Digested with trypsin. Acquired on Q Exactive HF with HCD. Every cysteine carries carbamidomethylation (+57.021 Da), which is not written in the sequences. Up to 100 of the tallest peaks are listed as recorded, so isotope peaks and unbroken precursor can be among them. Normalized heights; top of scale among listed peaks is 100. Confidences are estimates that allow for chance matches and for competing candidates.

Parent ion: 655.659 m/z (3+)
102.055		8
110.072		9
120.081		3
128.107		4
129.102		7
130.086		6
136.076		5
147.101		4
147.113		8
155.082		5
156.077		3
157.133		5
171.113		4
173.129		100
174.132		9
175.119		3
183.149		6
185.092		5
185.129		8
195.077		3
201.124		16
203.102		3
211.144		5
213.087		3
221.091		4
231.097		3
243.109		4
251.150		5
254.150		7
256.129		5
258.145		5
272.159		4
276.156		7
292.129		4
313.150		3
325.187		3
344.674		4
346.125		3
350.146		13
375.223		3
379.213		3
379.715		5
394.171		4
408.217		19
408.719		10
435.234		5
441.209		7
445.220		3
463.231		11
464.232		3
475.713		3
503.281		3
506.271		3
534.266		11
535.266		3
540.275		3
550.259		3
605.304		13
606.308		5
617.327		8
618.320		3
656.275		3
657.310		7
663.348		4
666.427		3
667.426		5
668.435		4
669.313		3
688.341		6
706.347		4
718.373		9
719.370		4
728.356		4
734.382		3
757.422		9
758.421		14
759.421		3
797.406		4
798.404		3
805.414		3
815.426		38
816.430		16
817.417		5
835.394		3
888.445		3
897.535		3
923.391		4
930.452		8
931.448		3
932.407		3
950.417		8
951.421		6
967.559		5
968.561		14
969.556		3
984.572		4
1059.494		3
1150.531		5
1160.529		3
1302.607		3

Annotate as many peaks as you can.
147.113 (y1), 276.156 (y2), 375.223 (y3), 503.281 (y4), 617.327 (y5), 718.373 (y6), 815.426 (y7), 408.217 (y7++), 930.452 (y8), 1059.494 (y9), 1160.529 (y10), 1302.607 (y12), 201.124 (b2), 550.259 (b5), 663.348 (b6), 734.382 (b7), 805.414 (b8), 1150.531 (b11), 129.102 (y1-H2O), 130.086 (y1-NH3), 258.145 (y2-H2O), 797.406 (y7-H2O), 888.445 (b9-H2O), 173.129 (a2), 157.133 (int(LA-CO)), 183.149 (int(LP-CO)), 185.092 (int(PD-CO)), 185.129 (int(LA)), 203.102 (int(TE-CO)), 211.144 (int(LP)), 213.087 (int(PD)), 231.097 (int(TE)), 243.109 (int(NQ)), 251.150 (int(HL)), 313.150 (int(PTN)), 346.125 (int(TED)), 350.146 (int(PDH)), 441.209 (int(PTNQ)), 463.231 (int(LPDH)), 534.266 (int(PDHLA)), 540.275 (int(PTNQV)), 605.304 (int(PDHLAA)), 102.055 (immonium E), 110.072 (immonium H), 174.132 (a2 13C), 408.719 (y7++ 13C), 464.232 (int(LPDH) 13C), 535.266 (int(PDHLA) 13C), 606.308 (int(PDHLAA) 13C), 719.370 (y6 13C), 798.404 (y7-H2O 13C), 816.430 (y7 13C), 931.448 (y8 13C)

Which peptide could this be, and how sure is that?
SLPDHLAATEDPTNQVEK, 99%

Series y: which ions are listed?
y1, y2, y3, y4, y5, y6, y7, y8, y9, y10 and y12.